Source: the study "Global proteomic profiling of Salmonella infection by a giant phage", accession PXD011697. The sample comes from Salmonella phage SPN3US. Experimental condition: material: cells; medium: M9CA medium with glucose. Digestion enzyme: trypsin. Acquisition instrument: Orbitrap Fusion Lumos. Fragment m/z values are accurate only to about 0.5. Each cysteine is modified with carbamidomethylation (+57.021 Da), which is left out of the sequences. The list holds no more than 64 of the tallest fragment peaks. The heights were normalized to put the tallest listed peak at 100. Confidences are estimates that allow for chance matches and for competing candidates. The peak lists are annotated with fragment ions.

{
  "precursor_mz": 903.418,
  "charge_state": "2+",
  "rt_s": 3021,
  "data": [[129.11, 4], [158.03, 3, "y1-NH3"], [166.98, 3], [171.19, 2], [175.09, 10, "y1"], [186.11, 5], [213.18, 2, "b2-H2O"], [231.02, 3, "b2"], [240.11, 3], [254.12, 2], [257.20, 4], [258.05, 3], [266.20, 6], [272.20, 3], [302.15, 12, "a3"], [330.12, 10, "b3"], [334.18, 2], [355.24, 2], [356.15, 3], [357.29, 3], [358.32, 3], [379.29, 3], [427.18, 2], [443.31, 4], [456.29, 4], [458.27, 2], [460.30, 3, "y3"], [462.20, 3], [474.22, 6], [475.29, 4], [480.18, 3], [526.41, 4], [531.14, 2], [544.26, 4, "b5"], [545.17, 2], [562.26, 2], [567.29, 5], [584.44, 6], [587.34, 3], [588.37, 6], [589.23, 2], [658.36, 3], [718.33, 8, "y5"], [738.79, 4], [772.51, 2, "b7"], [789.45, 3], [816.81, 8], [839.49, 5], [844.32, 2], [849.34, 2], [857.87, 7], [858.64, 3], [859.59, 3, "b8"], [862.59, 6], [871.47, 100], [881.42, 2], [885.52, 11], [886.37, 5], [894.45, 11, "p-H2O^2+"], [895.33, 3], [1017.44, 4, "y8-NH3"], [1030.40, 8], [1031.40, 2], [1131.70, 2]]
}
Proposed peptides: {"[+26.0157]-M[+15.9949]GVLTEVSNDEERER": "good"}
Modified residues: an acetaldehyde adduct on the N-terminus and oxidation on M1
Share of listed intensity explained: 21%
Bonds covered: 8 of 14
Order not shown by the fragments: M1-G2, L4-T5, E6-V7, N9-D10, R13-E14